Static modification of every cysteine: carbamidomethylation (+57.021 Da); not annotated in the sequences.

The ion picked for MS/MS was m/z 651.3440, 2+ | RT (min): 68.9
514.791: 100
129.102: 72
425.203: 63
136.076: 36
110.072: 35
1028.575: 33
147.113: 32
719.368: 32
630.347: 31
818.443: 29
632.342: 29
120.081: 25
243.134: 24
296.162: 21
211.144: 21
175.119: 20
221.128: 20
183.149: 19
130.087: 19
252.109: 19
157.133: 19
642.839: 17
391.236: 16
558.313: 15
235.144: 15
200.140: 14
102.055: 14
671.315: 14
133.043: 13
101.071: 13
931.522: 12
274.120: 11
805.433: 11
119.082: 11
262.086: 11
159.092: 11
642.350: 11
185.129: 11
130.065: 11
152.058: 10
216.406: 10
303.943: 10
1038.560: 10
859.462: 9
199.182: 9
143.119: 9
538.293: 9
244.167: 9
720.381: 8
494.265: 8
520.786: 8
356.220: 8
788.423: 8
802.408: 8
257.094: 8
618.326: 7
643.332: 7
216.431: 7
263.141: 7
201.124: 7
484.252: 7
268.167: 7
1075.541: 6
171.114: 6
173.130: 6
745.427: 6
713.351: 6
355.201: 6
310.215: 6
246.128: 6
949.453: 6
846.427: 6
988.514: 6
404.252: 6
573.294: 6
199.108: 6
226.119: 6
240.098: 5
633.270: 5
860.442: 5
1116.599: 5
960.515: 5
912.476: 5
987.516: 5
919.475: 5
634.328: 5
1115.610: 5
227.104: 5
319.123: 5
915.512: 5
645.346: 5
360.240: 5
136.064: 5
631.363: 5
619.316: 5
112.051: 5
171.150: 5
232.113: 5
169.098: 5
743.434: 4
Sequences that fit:
- WSPLVTEEGKR [0.99]
Mods: none | Calculated mass: 1300.6776 Da | Share of listed intensity explained: 26% | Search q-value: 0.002 | Protein match: PDZ and LIM domain protein 1 (Pdlim1, O70400) | Protein positions: 89-99 | Species: Mus musculus | Residues the ladder does not order: G9-K10
Peak annotations: [(175.12, "y1"), (360.24, "y3"), (618.33, "y5"), (719.37, "y6"), (818.44, "y7"), (931.52, "y8"), (1028.58, "y9"), (514.79, "y9^2"), (1115.61, "y10"), (558.31, "y10^2"), (274.12, "b2"), (484.25, "b4"), (246.13, "a2"), (642.35, "p-H2O^2"), (642.84, "p-NH3^2"), (310.22, "internal PLV"), (102.06, "imm. E"), (159.09, "imm. W")]

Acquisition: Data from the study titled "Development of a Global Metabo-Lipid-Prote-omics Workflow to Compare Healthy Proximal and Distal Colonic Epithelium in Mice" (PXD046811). Sample origin: Mus musculus. Sample conditions: genotype: wild type; health: healthy. Proteolysis was carried out with trypsin. MS/MS on Q Exactive HF-X, fragmentation by HCD.